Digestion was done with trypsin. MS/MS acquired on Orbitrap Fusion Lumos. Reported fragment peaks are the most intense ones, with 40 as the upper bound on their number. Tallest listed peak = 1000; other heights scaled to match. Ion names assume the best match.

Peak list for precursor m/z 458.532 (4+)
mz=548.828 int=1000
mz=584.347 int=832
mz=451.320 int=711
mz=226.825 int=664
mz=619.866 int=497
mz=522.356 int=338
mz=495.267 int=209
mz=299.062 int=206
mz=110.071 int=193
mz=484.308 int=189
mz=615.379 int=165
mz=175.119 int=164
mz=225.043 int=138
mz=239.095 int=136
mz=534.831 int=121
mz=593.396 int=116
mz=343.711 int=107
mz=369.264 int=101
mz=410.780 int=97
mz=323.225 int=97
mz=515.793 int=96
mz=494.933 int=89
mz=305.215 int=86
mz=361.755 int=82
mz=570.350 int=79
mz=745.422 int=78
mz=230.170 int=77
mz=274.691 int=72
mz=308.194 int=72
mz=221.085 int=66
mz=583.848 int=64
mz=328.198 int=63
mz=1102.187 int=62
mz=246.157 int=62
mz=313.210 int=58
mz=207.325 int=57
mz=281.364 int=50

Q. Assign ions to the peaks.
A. 451.320 = y1 +K(tmtpro) | 522.356 = y2 +A | 593.396 = y3 +A | 369.264 = b1^2 +(tmtpro)-K(tmtpro) | 484.308 = b3^2 +TE | 548.828 = b4^2 +E | 584.347 = b5^2 +A | 619.866 = b6^2 +A | 410.780 = b2-H2O^2 | 305.215 = intact tag

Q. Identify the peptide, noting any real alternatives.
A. (tmtpro)-K(tmtpro)TEEAAAAK(tmtpro)
Confidence: 99%
Other possibilities: none in contention

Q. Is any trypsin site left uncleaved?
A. The count is 1, after K1.

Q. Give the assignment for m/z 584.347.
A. For m/z 584.347, the assignment is b5^2: the first 5 residues (KTEEA), charge 2+.